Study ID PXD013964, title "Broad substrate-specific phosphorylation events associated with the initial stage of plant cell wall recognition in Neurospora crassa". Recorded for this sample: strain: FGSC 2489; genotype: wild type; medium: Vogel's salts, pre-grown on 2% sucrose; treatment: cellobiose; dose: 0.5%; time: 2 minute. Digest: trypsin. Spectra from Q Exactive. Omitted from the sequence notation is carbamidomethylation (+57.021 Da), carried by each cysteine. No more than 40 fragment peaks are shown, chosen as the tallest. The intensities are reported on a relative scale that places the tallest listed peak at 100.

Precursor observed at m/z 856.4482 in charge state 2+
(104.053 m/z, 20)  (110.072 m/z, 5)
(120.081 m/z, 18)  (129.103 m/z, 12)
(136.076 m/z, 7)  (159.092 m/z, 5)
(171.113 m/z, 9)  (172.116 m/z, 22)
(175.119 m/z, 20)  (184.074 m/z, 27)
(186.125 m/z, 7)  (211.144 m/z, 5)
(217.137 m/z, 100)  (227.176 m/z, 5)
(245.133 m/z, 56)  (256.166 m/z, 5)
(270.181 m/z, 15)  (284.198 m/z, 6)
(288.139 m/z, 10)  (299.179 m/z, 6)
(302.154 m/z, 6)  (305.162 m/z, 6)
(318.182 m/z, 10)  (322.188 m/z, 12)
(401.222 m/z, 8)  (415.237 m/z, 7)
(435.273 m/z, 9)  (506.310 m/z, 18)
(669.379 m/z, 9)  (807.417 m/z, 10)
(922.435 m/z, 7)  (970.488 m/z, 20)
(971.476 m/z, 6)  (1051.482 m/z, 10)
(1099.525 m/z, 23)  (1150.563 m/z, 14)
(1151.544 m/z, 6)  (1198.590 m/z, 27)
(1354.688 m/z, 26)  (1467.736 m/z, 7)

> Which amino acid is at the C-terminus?
Arginine, R.

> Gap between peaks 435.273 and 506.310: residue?
It works out to 71.037, which fits alanine (A) (residue mass 71.037).

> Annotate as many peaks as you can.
{"y1 +R": 175.119, "y2 +F": 322.188, "y3 +L": 435.273, "y4 +A": 506.310, "y5 +Y": 669.379, "y7 +DW": 970.488, "y8 +E": 1099.525, "y9 +V": 1198.590, "y11 +GV": 1354.688, "b2 +ML": 245.133, "b4 +IG": 415.237, "y2-NH3": 305.162, "a2": 217.137, "int IG": 171.113, "int LI": 227.176, "int GVV": 256.166, "int IGV": 270.181, "int LIG": 284.198, "M immonium": 104.053, "F immonium": 120.081, "Y immonium": 136.076, "W immonium": 159.092}

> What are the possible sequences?
MLIGVVEDWYALFR
Certainty: firm

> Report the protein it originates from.
S-adenosyl-L-methionine-dependent methyltransferase (NCU04910, Q7S3V7), residues 197 to 210.